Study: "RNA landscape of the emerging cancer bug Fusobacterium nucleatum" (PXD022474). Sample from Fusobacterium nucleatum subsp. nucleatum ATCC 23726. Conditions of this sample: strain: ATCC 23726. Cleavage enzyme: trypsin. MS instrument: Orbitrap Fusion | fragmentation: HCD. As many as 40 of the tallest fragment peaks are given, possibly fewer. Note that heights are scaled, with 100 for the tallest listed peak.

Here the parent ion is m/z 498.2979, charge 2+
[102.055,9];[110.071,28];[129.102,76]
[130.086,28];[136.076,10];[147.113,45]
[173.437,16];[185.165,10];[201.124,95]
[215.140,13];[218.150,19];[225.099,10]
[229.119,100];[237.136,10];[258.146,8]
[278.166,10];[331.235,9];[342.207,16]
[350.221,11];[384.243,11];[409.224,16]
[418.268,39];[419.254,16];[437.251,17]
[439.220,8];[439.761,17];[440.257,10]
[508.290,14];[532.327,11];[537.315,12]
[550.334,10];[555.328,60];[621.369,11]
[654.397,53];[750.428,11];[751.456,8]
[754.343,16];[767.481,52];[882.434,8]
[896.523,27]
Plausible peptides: {"VEIVHSLAK": "99%"}
Formula: C45H78N12O13
Calculated monoisotopic mass: 994.5811 Da
Precursor error: +0.1 ppm
Share of listed intensity explained: 82%
Bond coverage: 8 of 8
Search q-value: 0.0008
Protein: Aspartate--ammonia ligase (asnA, P58824)
Residues: 69-77
Taxon: Fusobacterium nucleatum
Stretches of unproven order: none
Matched peaks: y1+ (147.113), y2+ (218.150), y3+ (331.235), y4+ (418.268), y5+ (555.328), y5++ (278.166), y6+ (654.397), y7+ (767.481), y7++ (384.243), y8+ (896.523), b2+ (229.119), b3+ (342.207), y1-H2O+ (129.102), y1-NH3+ (130.086), y5-H2O+ (537.315), y8-H2O++ (439.761), y8-NH3++ (440.257), a2+ (201.124), internal HS (225.099), internal VH (237.136), internal IVH (350.221), internal HSLA (409.224), internal IVHS (437.251), immonium E (102.055), immonium H (110.071)